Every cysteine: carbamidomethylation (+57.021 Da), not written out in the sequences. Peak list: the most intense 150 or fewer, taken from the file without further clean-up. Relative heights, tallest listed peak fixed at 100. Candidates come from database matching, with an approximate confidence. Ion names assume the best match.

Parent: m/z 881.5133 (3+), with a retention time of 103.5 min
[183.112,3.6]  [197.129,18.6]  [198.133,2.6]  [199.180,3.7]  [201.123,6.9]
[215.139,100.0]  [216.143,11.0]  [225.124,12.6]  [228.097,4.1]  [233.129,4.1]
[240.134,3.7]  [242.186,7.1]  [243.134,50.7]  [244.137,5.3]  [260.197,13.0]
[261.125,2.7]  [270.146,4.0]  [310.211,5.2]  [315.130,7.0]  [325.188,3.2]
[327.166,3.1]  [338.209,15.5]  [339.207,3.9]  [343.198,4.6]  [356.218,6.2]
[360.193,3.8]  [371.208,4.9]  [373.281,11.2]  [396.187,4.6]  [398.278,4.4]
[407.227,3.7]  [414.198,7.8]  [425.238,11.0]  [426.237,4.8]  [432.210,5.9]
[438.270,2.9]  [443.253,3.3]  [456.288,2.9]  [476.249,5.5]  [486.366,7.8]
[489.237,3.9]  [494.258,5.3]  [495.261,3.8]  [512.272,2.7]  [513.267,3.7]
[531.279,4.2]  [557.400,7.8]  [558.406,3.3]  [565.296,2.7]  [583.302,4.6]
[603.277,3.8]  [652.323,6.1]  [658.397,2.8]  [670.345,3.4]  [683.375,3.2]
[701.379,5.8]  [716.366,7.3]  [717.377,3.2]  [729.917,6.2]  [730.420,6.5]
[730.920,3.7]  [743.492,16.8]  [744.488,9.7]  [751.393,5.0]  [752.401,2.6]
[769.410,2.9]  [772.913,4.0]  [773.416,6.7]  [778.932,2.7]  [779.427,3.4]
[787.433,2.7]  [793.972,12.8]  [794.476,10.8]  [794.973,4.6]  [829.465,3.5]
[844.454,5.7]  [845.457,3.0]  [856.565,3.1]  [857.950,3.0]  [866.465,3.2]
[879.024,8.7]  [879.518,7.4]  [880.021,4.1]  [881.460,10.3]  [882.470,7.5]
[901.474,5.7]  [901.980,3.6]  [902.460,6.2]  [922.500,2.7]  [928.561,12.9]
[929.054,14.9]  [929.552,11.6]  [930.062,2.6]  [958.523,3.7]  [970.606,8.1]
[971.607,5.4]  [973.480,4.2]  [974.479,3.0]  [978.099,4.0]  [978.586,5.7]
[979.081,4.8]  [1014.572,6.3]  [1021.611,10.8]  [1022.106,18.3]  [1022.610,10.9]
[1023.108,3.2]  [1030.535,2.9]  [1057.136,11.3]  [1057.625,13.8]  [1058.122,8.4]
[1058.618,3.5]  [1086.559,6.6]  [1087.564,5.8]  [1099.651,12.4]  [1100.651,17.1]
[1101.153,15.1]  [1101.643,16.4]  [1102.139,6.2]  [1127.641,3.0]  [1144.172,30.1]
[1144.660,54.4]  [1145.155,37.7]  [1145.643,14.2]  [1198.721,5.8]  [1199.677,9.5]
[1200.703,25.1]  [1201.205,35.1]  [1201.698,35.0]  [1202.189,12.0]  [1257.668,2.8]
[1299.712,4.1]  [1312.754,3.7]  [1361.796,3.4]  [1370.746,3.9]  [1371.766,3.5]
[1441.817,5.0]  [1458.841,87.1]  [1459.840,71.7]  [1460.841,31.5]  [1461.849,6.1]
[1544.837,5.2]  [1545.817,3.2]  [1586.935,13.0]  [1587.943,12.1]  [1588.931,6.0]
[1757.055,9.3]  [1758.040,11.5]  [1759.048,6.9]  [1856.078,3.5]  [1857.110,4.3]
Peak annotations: 260.20 = y2 +LK, 373.28 = y3 +L, 486.37 = y4 +L, 557.40 = y5 +A, 743.49 = y6 +W, 856.57 = y7 +I, 970.61 = y8 +N, 1099.65 = y9 +E, 1198.72 = y10 +V, 1361.80 = y11 +Y, 1458.84 = y12 +P, 729.92 = y12^2, 1586.94 = y13 +K, 793.97 = y13^2, 1757.06 = y15 +GL, 879.02 = y15^2, 928.56 = y16^2 +V, 978.10 = y17^2 +V, 1021.61 = y18^2 +S, 1057.14 = y19^2 +A, 1100.65 = y20^2 +S, 1144.17 = y21^2 +S, 1200.70 = y22^2 +I, 243.13 = b2 +EI, 356.22 = b3 +I, 443.25 = b4 +S, 787.43 = b8, 242.19 = y2-H2O, 1441.82 = y12-NH3, 225.12 = b2-H2O, 338.21 = b3-H2O, 425.24 = b4-H2O, 512.27 = b5-H2O, 583.30 = b6-H2O, 670.35 = b7-H2O, 769.41 = b8-H2O, 215.14 = a2, 183.11 = int IS-H2O, 201.12 = int IS, 233.13 = int PY-CO, 261.13 = int PY, 343.20 = int SVVG, 360.19 = int PYV, 371.21 = int IWA, 398.28 = int VGLK, 489.24 = int PYVE, 603.28 = int PYVEN, 716.37 = int PYVENI, 216.14 = a2 isotope, 244.14 = b2 isotope, 426.24 = b4-H2O isotope, 558.41 = y5 isotope, 730.42 = y12^2 isotope, 730.92 = y12^2 2nd isotope, 794.48 = y13^2 isotope, 794.97 = y13^2 2nd isotope, 929.05 = y16^2 isotope, 929.55 = y16^2 2nd isotope, 930.06 = y16^2 3rd isotope, 971.61 = y8 isotope, 1022.11 = y18^2 isotope, 1022.61 = y18^2 2nd isotope, 1023.11 = y18^2 3rd isotope, 1101.15 = y20^2 isotope, 1201.21 = y22^2 isotope, 1201.70 = y22^2 2nd isotope, 1202.19 = y22^2 3rd isotope, 1459.84 = y12 isotope, 1460.84 = y12 2nd isotope, 1461.85 = y12 3rd isotope, 1587.94 = y13 isotope
Likeliest peptide: EIISSASVVGLKPYVENIWALLLK
Confidence: confident, 99%
Mods: none | Chemical formula: C125H204N28O34 | Calculated monoisotopic mass: 2641.5095 Da | Mass error: +3.3 ppm | Share of listed intensity explained: 65% | Bond coverage: 20 of 23 | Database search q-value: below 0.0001 | Protein's organism: Homo sapiens | Observed mass: 2641.518 Da | Residues whose order the peaks leave open: E1-I2, G10-L11, L23-K24

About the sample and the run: Sample species: Homo sapiens. The sample: material: anti-Flag immunoprecipitate from whole-cell lysate; extract: Flag affinity pull-down, SDS-PAGE gel bands. The protein sample was treated with trypsin for digestion. Mass spectrometer: Q Exactive HF. Fragmentation method: HCD.